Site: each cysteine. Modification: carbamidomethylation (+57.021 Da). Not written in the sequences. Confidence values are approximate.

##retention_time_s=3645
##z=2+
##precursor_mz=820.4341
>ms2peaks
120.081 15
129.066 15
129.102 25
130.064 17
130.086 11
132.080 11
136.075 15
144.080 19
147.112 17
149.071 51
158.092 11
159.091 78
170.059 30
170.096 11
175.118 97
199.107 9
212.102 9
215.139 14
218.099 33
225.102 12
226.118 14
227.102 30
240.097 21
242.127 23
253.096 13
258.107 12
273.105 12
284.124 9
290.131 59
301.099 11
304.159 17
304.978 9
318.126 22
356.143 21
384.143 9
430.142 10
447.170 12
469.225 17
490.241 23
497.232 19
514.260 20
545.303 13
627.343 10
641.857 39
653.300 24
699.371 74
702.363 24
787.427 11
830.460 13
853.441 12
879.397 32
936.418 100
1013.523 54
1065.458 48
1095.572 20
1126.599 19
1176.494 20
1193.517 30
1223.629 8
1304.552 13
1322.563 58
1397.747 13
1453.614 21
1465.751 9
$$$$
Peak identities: 175.118 y1 +R; 304.159 y2 +E; 545.303 y4 +QL; 787.427 y6 +LE; 1013.523 y8 +PE; 1126.599 y9 +I; 641.857 y10^2 +R; 1397.747 y11 +D; 699.371 y11^2; 514.260 b4; 627.343 b5 +I; 853.441 b7 +PE; 1095.572 b9 +LE; 1223.629 b10 +Q; 1465.751 b12 +LE; 158.092 y1-NH3; 497.232 b4-NH3; 215.139 a2; 469.225 internal-PELE
Best hit: IEDRIPELEQLER, probability 99%
Chemical formula: C70H118N20O25 | Calculated mass: 1638.8577 Da | Precursor error: -2.5 ppm | Backbone bonds with an ion: 9 of 12 | Residues the ladder does not order: I1-E2, P6-E7, L8-E9
Likely also present: WMEQEGPEYWER/2 at m/z 820.34, with 318.126 b2; 447.170 b3; 490.241 y3; 653.300 y4; 879.397 y6; 936.418 y7; 1065.458 y8; 1193.517 y9; 1322.563 y10

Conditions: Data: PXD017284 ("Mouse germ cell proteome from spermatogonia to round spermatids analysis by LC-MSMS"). The sample was sourced from Mus musculus. The sample: material: male germ cells; fraction: fraction 1. The enzyme used for digestion was trypsin. Spectra were acquired by HCD fragmentation; the instrument was Q Exactive HF.